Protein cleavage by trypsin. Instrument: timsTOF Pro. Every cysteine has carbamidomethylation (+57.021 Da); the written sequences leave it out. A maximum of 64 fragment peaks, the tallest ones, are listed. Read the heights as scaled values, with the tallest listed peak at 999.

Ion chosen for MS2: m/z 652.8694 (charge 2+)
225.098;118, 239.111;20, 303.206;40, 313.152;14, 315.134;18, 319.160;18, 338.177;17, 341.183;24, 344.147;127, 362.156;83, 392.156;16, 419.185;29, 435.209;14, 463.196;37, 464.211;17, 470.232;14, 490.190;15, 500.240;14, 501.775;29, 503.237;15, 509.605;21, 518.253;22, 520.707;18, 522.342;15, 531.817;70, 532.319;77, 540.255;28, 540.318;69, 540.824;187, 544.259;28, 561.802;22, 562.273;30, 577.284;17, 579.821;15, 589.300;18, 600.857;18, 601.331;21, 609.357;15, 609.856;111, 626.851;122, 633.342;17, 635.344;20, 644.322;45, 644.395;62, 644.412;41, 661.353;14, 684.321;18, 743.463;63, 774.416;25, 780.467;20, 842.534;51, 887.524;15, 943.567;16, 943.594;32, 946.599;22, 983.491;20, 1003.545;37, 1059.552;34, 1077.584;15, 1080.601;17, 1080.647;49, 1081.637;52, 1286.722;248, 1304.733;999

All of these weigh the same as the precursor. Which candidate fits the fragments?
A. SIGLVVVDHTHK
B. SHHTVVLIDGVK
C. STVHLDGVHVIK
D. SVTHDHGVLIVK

Result: B, SHHTVVLIDGVK. Per candidate, the matched b and y ions number 2 for A, 18 for B, 2 for C and 3 for D.

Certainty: high, 99%
Peak annotations: 225.10 [b2] | 303.21 [y3] | 344.15 [b3-H2O] | 362.16 [b3] | 435.21 [a4] | 463.20 [b4] | 501.78 [b9 2+] | 531.82 [y10-H2O 2+] | 532.32 [y10-NH3 2+] | 540.82 [y10 2+] | 544.26 [b5-H2O] | 562.27 [b5] | 579.82 [b11 2+] | 609.36 [y11 2+] | 633.34 [a6] | 644.40 [y6] | 661.35 [b6] | 743.46 [y7] | 774.42 [b7] | 842.53 [y8] | 887.52 [b8] | 943.59 [y9] | 1059.55 [b10] | 1080.65 [y10] | 1304.73 [prec]